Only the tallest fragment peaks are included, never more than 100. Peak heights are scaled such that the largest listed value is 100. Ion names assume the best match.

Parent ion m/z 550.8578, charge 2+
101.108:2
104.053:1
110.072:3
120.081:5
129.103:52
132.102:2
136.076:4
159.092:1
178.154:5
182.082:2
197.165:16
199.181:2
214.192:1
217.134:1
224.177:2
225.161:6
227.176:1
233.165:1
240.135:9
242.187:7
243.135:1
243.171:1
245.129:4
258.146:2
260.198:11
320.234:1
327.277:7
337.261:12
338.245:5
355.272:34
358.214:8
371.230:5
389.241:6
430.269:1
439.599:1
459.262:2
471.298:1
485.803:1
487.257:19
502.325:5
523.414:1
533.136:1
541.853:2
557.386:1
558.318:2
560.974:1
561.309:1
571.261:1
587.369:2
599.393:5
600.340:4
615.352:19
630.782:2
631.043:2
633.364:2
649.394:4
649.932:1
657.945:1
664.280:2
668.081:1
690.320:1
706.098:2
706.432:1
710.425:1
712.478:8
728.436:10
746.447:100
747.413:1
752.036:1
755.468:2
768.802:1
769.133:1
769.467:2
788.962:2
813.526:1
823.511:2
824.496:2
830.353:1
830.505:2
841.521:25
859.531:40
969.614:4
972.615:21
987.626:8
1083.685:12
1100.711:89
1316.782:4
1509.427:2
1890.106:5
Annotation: a1+ at 101.108, immonium F at 120.081, y1+ at 132.102, int(LI-CO) at 199.181, a2+ at 214.192, int(PF-CO) at 217.134, b2-H2O+ at 224.177, b2-NH3+ at 225.161, int(LI) at 227.176, int(EK-H2O) at 240.135, b2+ at 242.187, int(LE) at 243.135, y2-NH3+ at 243.171, int(PF) at 245.129, int(EK) at 258.146, y2+ at 260.198, a3+ at 327.277, b3-H2O+ at 337.261, b3-NH3+ at 338.245, b3+ at 355.272, int(IPF) at 358.214, y3-H2O+ at 371.230, y3+ at 389.241, y7++ at 430.269, int(LIPF) at 471.298, int(PFLE) at 487.257, y4+ at 502.325, precursor-H2O++ at 541.853, b5+ at 599.393, int(PFLEK) at 615.352, y5+ at 649.394, b6+ at 712.478, y6-H2O+ at 728.436, y6+ at 746.447, a7+ at 813.526, b7-H2O+ at 823.511, b7-NH3+ at 824.496, b7+ at 841.521, y7+ at 859.531, b8+ at 969.614, y8+ at 972.615, precursor+ at 1100.711
Top hit: KLIPFLEKL
Confidence: firm, 99%
Modifications: none; Precursor error: +0.5 ppm; Backbone bonds with an ion: 8 of 8

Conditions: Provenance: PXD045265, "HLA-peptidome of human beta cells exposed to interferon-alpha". The material is from Homo sapiens. Note that the peptides were measured with no protease digestion. Instrument: Q Exactive HF.